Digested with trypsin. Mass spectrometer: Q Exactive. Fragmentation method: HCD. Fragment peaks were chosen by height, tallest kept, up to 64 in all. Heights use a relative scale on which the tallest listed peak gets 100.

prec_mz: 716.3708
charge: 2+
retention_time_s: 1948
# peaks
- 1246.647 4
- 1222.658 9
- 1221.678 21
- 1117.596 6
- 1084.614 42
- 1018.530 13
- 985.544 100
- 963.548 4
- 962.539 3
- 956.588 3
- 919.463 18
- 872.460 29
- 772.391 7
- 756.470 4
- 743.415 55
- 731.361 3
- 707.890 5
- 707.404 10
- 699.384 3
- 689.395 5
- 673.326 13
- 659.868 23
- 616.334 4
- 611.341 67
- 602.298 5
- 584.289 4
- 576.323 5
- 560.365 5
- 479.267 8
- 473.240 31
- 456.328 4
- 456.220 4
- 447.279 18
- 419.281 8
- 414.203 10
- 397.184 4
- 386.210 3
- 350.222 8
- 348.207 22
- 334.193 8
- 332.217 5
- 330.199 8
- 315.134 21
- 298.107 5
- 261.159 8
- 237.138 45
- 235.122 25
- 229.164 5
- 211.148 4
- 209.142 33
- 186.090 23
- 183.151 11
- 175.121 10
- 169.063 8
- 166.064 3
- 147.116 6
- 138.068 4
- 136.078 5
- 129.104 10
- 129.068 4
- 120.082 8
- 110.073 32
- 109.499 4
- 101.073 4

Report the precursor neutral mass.
1430.727 Da, calculated as (m/z − 1.00728) × 2.

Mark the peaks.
{"147.116": "y1", "261.159": "y2", "473.240": "y4", "673.326": "y6", "772.391": "y7", "919.463": "y8", "1018.530": "y9", "1117.596": "y10", "1246.647": "y11", "186.090": "b2", "315.134": "b3", "414.203": "b4", "129.104": "y1-H2O", "456.220": "y4-NH3", "169.063": "b2-NH3", "298.107": "b3-NH3", "397.184": "b4-NH3", "386.210": "a4", "101.073": "imm Q", "120.082": "imm F"}

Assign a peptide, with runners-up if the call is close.
GQEVVFVAEPDNK (99%)

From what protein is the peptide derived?
Dolichyl-diphosphooligosaccharide--protein glycosyltransferase subunit 2 (RPN2, P04844), residues 444 to 456.

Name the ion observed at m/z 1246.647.
Ion: y11. m/z: 1246.647. Corresponds to the last 11 residues (EVVFVAEPDNK), charge 1+.

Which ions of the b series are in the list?
b2, b3 and b4.

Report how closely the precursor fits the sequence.
Referenced to the computed m/z of 716.3594, the error is +16.0 ppm.